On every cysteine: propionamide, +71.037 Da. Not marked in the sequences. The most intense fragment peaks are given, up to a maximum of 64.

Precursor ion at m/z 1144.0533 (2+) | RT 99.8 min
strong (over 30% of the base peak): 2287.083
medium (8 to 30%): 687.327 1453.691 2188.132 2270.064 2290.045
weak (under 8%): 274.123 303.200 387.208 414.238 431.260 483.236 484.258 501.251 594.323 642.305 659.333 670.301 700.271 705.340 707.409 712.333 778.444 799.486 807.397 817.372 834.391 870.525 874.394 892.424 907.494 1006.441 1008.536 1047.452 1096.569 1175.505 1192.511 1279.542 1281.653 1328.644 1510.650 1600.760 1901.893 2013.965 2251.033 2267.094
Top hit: CVLNWFGDWSTEALYQVGK 99%
Mods: only the fixed ones | Precursor error: +6.2 ppm | Share of listed intensity explained: 73% | Species: Homo sapiens
Peaks accounted for:
* 274.12 = b2
* 303.20 = y3
* 387.21 = b3
* 414.24 = y4-17
* 431.26 = y4
* 483.24 = b4-18
* 501.25 = b4
* 594.32 = y5
* 659.33 = a5
* 670.30 = b5-17
* 687.33 = b5
* 707.41 = y6
* 778.44 = y7
* 817.37 = b6-17
* 834.39 = b6
* 874.39 = b7-17
* 907.49 = y8
* 1006.44 = b8
* 1008.54 = y9
* 1175.51 = b9-17
* 1192.51 = b9
* 1279.54 = b10
* 1281.65 = y11
* 1453.69 = y13
* 1600.76 = y14
* 2013.97 = y17
* 2287.08 = prec

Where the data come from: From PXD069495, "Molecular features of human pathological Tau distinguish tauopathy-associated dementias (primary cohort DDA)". Derived from Homo sapiens. Conditions of this sample: material: cerebral cortex; clinical group: chronic traumatic encephalopathy; extract: sarkosyl-insoluble fraction. Proteins were cut into peptides with trypsin. Tandem mass spectra were obtained on timsTOF Pro.